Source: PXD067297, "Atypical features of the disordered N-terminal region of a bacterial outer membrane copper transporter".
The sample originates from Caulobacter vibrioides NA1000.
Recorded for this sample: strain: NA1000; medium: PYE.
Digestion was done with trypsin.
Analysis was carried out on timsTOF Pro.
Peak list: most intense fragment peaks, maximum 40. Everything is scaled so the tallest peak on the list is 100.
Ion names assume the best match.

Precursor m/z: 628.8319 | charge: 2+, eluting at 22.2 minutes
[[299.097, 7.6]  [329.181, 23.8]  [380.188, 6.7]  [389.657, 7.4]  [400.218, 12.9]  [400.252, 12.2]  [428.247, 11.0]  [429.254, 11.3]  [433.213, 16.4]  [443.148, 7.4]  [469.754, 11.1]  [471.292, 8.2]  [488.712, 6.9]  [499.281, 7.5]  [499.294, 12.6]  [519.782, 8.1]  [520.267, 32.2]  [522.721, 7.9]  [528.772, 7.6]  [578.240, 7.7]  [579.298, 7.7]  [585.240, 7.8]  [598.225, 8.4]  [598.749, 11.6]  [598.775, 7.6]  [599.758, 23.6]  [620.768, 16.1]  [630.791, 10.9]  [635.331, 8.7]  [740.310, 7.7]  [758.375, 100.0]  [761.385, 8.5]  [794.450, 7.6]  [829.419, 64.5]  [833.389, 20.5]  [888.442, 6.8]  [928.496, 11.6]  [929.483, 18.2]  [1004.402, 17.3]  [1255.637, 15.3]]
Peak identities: y5+ 433.213, y8+ +PLD 758.375, y9+ +A 829.419, y11++ +QV 528.772, y12++ +T 579.298, b3+ +VTQ 329.181, b4+ +V 428.247, b5+ +A 499.281, y11-NH3++ 520.267, a4+ 400.252, a5+ 471.292, int(TQVA) 400.218
Possible identities:
- VTQVAPLDGSGGR | confident, 99%
Modifications: none
Calculated monoisotopic mass: 1255.6521 Da
Mass error: -2.2 ppm
Explained intensity: 50%
Bonds covered: 6 of 12
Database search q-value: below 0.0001
Taxon: Caulobacter vibrioides
Measured neutral mass: 1255.649 Da
Specificity: one end was not made by the enzyme
Residues the ladder does not order: P6-D8, G9-R13